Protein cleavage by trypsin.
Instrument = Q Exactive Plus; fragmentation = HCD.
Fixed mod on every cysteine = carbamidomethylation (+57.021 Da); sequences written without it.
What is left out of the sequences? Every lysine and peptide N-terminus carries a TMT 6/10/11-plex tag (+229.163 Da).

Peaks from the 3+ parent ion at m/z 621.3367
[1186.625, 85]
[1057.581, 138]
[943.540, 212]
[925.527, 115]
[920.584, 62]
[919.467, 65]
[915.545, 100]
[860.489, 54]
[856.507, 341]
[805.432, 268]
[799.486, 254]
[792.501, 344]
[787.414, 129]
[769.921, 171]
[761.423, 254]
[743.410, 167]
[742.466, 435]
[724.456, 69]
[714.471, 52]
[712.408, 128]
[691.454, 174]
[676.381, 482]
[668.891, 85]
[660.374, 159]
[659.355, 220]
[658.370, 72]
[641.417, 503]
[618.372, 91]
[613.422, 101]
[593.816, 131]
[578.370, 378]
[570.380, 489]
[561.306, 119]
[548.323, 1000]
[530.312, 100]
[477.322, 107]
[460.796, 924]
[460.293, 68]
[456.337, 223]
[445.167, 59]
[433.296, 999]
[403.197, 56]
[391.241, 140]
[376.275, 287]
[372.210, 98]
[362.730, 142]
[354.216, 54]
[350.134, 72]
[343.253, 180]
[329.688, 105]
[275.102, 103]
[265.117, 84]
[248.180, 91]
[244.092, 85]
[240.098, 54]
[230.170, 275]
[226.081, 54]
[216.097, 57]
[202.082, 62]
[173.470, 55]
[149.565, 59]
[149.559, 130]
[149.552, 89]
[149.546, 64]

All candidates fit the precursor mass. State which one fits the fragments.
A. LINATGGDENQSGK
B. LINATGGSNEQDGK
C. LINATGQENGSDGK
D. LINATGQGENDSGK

The answer is B. Matched b and y ions: 9 for A, 15 for B, 9 for C and 8 for D.

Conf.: 99%
Labelled peaks:
- 202.082: internal SN
- 216.097: internal TGG
- 226.081: internal NE-H2O
- 230.170: whole tag
- 244.092: internal NE
- 329.688: y_4-H2O^2+
- 343.253: b_1
- 376.275: y_1
- 433.296: y_2
- 456.337: b_2
- 530.312: y_3-H2O
- 548.323: y_3
- 570.380: b_3
- 613.422: a_4
- 641.417: b_4
- 658.370: y_4-H2O
- 659.355: y_4-NH3
- 676.381: y_4
- 714.471: a_5
- 724.456: b_5-H2O
- 742.466: b_5
- 787.414: y_5-H2O
- 799.486: b_6
- 856.507: b_7
- 915.545: a_8
- 919.467: y_6
- 925.527: b_8-H2O
- 943.540: b_8
- 1057.581: b_9
- 1186.625: b_10